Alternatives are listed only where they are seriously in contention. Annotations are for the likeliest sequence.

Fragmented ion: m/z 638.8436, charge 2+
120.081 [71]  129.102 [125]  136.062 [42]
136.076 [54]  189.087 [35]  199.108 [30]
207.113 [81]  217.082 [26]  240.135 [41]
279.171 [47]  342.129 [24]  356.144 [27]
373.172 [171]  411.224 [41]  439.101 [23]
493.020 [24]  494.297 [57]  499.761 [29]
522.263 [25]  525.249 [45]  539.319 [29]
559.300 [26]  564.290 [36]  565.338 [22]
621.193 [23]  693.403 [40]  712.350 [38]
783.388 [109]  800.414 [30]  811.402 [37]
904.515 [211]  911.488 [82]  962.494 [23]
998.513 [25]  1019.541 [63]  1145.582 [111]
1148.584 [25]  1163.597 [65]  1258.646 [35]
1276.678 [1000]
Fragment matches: 120.081 -> immonium F; 240.135 -> b2-H2O; 279.171 -> y2; 342.129 -> internal-EDP; 356.144 -> b3-NH3; 373.172 -> b3; 411.224 -> internal-PELA; 494.297 -> y4; 499.761 -> b9++; 539.319 -> internal-PELAK; 564.290 -> b10-H2O++; 565.338 -> y5; 712.350 -> b6; 783.388 -> b7; 904.515 -> y8; 911.488 -> b8; 998.513 -> b9; 1019.541 -> y9; 1145.582 -> b10; 1148.584 -> y10; 1276.678 -> p
Leading candidate: KEDPELAKSFI, probability 0.99
PTMs: none
Calculated monoisotopic mass: 1275.6711 Da
Matched intensity: 74%
Cleavages seen: 8 of 10
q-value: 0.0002
Measured neutral mass: 1275.673 Da
Stretches of unproven order: P4-L6

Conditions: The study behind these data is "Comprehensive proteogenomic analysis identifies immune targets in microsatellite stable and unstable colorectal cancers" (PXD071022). This sample is of Homo sapiens origin. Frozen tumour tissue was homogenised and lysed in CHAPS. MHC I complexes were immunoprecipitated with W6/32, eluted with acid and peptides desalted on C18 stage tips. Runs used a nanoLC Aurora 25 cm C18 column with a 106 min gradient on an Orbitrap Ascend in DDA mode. Recorded for this sample: material: primary tumor tissue (large intestine); clinical group: mucinous adenocarcinoma; extract: HLA class I peptides (W6/32 immunoprecipitation). No protease was added before measurement. The instrument was Orbitrap Ascend.